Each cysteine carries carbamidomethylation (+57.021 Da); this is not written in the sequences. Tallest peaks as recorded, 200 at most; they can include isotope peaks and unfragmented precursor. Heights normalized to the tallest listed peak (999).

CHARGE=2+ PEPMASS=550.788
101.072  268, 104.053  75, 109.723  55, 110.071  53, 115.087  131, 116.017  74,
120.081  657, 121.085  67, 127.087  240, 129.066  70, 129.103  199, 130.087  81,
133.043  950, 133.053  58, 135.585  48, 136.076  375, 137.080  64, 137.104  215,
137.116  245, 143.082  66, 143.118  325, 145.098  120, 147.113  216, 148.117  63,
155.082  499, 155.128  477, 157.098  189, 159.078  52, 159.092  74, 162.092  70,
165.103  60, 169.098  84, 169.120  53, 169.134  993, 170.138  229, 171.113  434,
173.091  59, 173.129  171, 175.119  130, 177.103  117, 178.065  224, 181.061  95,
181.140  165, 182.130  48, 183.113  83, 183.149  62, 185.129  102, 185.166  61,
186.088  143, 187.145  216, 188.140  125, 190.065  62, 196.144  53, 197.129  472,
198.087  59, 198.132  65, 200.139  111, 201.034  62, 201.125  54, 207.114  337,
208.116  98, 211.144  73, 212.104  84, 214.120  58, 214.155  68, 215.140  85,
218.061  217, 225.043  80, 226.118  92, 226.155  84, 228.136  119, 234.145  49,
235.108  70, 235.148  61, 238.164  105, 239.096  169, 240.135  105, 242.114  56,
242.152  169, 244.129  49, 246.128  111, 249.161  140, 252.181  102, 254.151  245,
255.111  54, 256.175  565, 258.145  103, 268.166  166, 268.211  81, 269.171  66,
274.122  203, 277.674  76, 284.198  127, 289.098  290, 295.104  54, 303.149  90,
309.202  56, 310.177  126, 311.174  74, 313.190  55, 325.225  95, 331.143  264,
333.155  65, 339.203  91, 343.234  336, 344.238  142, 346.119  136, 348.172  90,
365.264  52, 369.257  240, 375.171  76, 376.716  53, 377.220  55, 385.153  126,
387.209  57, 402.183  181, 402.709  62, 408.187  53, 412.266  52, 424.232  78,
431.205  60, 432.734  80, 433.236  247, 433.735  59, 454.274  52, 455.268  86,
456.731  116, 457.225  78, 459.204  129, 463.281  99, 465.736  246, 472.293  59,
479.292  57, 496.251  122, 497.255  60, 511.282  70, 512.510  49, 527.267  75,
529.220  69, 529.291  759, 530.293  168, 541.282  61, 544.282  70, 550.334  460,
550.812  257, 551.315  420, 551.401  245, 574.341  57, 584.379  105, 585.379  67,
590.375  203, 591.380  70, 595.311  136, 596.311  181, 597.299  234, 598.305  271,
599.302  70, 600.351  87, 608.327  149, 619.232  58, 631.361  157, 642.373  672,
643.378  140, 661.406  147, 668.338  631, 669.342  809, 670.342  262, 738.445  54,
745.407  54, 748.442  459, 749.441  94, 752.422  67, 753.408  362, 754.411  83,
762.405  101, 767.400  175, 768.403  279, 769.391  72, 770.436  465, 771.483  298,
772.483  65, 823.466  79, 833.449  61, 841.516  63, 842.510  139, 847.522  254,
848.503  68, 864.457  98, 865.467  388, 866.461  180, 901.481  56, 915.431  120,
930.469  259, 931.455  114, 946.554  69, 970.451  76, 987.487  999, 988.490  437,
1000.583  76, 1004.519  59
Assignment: LGCQICLTK(+8)
Confidence: almost certain, 99%
Modified residues: a heavy SILAC label on K9
Elemental formula: C39[13C]6H81N11[15N]2O14S2
Calculated monoisotopic mass: 1099.5609 Da
Bond coverage: 8 of 8
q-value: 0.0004
Source protein: Adrenodoxin, mitochondrial (FDX1, P10109)
Position in protein: 150-158
Taxon: Homo sapiens
Precursor neutral mass: 1099.561 Da
Order not shown by the fragments: none
Fragment ions:
155.128 y1
256.175 y2
369.257 y3
529.291 y4
642.373 y5
770.436 y6
930.469 y7
465.736 y7 2+
987.487 y8
171.113 b2
331.143 b3
459.204 b4
137.116 y1-H2O
238.164 y2-H2O
511.282 y4-H2O
752.422 y6-H2O
753.408 y6-NH3
376.716 y6-H2O 2+
456.731 y7-H2O 2+
457.225 y7-NH3 2+
143.118 a2
303.149 a3
431.205 a4
346.119 internal-GCQ
375.171 internal-CLT
387.209 internal-ICL
402.183 internal-CQI
101.072 imm(Q)
133.043 imm(C(cam))
530.293 y4 isotope
643.378 y5 isotope
754.411 y6-NH3 isotope
988.490 y8 isotope

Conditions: The biological source of the sample is Homo sapiens. Quantitative proteomic characterization of stomach (gastric) cancer cell lines using a SILAC-labelled reference proteome as an internal standard. Several gastric cancer cell lines (SNU-1, SNU-5, SNU-16, MKN-45, MKN-74) were analysed with replicates and peptide fractionation. Cleavage enzyme: trypsin. Measured on Q Exactive (HCD).